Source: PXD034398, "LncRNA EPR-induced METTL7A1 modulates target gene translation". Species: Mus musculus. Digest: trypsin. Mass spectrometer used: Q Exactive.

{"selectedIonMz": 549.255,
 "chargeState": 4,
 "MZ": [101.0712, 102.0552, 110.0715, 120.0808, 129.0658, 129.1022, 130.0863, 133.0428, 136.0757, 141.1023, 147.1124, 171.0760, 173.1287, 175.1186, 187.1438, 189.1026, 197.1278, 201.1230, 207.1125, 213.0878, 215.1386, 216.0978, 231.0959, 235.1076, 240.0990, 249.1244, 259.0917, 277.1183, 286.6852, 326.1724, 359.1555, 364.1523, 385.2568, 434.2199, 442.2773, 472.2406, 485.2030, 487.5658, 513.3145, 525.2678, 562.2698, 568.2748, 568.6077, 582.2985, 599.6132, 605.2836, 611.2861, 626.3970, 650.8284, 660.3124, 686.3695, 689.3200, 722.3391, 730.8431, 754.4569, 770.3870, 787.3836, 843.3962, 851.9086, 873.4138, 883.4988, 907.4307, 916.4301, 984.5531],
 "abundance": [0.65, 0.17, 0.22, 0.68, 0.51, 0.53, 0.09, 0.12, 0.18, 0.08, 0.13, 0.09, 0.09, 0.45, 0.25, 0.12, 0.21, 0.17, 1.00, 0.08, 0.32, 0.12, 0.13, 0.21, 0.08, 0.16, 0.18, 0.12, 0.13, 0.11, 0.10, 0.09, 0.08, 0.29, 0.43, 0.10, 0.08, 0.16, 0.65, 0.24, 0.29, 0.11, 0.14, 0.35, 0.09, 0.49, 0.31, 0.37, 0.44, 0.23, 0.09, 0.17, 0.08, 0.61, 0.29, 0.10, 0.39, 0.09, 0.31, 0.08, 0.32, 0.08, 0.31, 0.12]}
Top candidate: GASFEELC(cam)HNYAQDRLQR
How sure: secure, 99%
Molecular formula: C92H140N30O31S
Monoisotopic mass: 2193.0021 Da
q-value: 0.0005
Species: Mus musculus
Measured neutral mass: 2192.991 Da
Residues whose order the peaks leave open: G1-A2, N10-D14, R15-Q17
Peak identities:
  101.0712 a_2
  102.0552 E immonium
  110.0715 H immonium
  120.0808 F immonium
  129.0658 b_2
  133.0428 C(cam) immonium
  136.0757 Y immonium
  175.1186 y_1
  207.1125 SF-CO internal
  216.0978 b_3
  231.0959 EE-CO internal
  235.1076 SF internal
  249.1244 FE-CO internal
  259.0917 EE internal
  277.1183 FE internal
  286.6852 y_4++
  364.1523 SFE internal
  434.2199 y_10+++
  487.5658 y_11+++
  568.2748 y_13+++
  568.6077 y_13+++ M+1
  582.2985 y_9++
  611.2861 y_14+++
  650.8284 y_10++
  660.3124 y_15+++
  689.3200 y_16+++
  722.3391 y_11-NH3++
  730.8431 y_11++
  787.3836 y_12++
  843.3962 y_13-NH3++
  851.9086 y_13++
  907.4307 y_14-H2O++
  916.4301 y_14++